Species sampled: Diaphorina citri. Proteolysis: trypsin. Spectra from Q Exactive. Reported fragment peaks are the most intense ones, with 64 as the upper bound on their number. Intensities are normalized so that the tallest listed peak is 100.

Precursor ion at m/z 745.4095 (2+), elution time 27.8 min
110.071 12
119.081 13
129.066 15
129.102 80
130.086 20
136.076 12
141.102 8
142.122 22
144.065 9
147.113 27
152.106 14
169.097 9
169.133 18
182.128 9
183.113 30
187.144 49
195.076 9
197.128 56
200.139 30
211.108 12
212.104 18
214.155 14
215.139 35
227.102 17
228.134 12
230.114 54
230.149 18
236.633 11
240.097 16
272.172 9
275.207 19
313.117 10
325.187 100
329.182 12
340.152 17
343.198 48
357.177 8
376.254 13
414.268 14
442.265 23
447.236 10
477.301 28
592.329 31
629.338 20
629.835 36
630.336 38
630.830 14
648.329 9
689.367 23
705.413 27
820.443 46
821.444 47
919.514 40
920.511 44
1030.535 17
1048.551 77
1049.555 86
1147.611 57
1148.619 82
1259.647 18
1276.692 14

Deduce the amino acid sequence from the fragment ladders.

Precursor: m/z 745.4095; charge: 2+; neutral mass: 1488.804 Da.

We read the y series from the C-terminus, starting from water plus a proton (19.018):
y1 147.113: +128.095 = K
y2 275.207: +128.094 = K
y3 376.254: +101.047 = T
y4 477.301: +101.047 = T
y5 592.329: +115.028 = D
y6 705.413: +113.084 = L/I
y7 820.443: +115.030 = D
y8 919.514: +99.071 = V
y9 1048.551: +129.037 = E
y10 1147.611: +99.060 = V
Mass difference, last y ion to MH+: 342.20 = a gap, not read here

b-ion series, N-terminus onward, starting at 1.007 (a proton):
b2 215.139: +214.132 = a mass that would fit L/I + T
b3 343.198: +128.059 = Q
b4 442.265: +99.067 = V

Partial sequence: {214.132}QVEVDLDTTKK. Each L may be isoleucine.

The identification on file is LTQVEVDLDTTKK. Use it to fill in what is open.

214.132: LT, 214.132 by calculation
Whole peptide: calculated 1488.804 Da, measured 1488.804.

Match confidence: near certain, 99%
Peak annotations: 129.102 y1-H2O+, 130.086 y1-NH3+, 147.113 y1+, 187.144 a2+, 197.128 b2-H2O+, 200.139 int. QV-CO, 212.104 int. TQ-H2O, 215.139 b2+, 228.134 int. QV, 230.114 int. TQ, 230.149 int. TK, 275.207 y2+, 325.187 b3-H2O+, 329.182 int. TQV, 343.198 b3+, 357.177 int. QVE, 376.254 y3+, 414.268 a4+, 442.265 b4+, 477.301 y4+, 592.329 y5+, 629.338 y11-H2O++, 629.835 y11-NH3++, 630.336 y11-NH3++ isotope, 705.413 y6+, 820.443 y7+, 821.444 y7+ isotope, 919.514 y8+, 920.511 y8+ isotope, 1030.535 y9-H2O+, 1048.551 y9+, 1049.555 y9+ isotope, 1147.611 y10+